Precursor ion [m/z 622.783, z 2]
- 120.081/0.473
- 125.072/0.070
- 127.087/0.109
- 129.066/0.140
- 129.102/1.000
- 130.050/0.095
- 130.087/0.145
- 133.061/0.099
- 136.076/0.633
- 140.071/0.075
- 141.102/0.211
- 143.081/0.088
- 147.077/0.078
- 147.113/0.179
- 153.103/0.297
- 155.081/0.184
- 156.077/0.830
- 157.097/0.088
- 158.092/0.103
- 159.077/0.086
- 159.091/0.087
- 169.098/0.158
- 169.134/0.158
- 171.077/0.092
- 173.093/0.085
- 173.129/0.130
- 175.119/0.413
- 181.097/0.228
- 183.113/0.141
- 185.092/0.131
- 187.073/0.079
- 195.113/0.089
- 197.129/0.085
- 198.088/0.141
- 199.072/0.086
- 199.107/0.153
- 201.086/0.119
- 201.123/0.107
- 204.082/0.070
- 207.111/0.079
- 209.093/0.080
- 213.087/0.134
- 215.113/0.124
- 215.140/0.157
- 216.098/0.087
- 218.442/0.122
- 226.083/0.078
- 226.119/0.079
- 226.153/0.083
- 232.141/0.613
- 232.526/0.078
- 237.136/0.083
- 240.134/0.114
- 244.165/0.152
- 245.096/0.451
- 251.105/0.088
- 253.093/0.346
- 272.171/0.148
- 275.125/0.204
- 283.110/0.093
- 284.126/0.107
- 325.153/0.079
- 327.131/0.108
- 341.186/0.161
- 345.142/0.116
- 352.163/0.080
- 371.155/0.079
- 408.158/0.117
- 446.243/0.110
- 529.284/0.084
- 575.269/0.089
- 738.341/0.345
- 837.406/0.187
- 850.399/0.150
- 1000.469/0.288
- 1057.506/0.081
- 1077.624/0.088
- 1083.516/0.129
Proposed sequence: PM[Oxidation]YVYEVDGR
Reliability: confident
Lower-ranked matches: none close
Molecular formula: C55H81N13O18S; Monoisotopic mass: 1243.5543 Da; Cleavages seen: 7 of 9; Termini: one end was not made by the enzyme; Residues the ladder does not order: P1-M2, V7-D8
Fragment assignments: imm Y (136.076); y1-NH3 (158.092); y1 (175.119); b2-CH4SO (181.097); y2-NH3 (215.113); y2 (232.141); b2 (245.096); b3 (408.158); y4 (446.243); y5 (575.269); y6 (738.341); y7 (837.406); y8 (1000.469); y9-CH4SO (1083.516)

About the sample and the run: Experimental condition: material: conidial surface peptides (trypsin shaving); medium: potato dextrose agar. Protease: trypsin. Data were collected on Q Exactive HF.